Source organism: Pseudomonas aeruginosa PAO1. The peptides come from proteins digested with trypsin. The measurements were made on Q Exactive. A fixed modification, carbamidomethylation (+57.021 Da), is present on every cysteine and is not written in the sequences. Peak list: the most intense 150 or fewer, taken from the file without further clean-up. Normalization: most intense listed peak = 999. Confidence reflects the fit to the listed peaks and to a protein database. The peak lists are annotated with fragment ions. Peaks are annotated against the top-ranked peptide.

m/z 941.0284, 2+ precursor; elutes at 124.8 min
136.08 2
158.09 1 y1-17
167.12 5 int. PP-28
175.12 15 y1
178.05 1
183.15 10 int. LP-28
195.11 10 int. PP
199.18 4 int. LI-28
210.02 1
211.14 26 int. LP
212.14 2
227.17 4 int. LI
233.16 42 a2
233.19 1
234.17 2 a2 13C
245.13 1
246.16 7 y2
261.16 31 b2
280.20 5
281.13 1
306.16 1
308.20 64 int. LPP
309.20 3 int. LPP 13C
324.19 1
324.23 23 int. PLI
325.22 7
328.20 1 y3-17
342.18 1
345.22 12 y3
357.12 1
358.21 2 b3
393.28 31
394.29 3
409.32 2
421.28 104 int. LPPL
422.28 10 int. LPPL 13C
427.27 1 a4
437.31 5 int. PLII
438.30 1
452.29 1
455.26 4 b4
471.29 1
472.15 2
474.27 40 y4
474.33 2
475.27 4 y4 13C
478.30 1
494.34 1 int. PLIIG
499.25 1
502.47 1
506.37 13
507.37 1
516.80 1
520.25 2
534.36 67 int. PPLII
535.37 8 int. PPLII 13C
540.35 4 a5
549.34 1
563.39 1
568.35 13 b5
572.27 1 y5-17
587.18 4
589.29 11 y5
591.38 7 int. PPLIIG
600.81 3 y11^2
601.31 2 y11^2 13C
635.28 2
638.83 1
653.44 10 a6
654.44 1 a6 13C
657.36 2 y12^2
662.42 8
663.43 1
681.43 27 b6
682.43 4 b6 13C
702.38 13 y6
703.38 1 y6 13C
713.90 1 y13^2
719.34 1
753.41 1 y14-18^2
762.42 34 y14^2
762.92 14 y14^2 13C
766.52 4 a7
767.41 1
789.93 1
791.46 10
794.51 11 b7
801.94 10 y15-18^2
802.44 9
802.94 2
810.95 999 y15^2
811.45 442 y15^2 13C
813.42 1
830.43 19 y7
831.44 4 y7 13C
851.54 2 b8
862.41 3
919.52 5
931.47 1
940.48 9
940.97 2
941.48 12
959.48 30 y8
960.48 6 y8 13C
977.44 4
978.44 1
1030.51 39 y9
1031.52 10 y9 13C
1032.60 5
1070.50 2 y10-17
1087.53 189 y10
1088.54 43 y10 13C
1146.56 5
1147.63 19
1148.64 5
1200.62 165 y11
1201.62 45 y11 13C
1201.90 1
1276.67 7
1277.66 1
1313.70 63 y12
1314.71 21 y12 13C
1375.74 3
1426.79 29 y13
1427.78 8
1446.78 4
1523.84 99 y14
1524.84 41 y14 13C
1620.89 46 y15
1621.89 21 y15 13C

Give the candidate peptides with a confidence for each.
FLPPLIIGAEQIDEVAR
Confidence: almost certain

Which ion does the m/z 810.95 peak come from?
You are looking at y15^2 at m/z 810.95, which corresponds to the last 15 residues (PPLIIGAEQIDEVAR), charge 2+.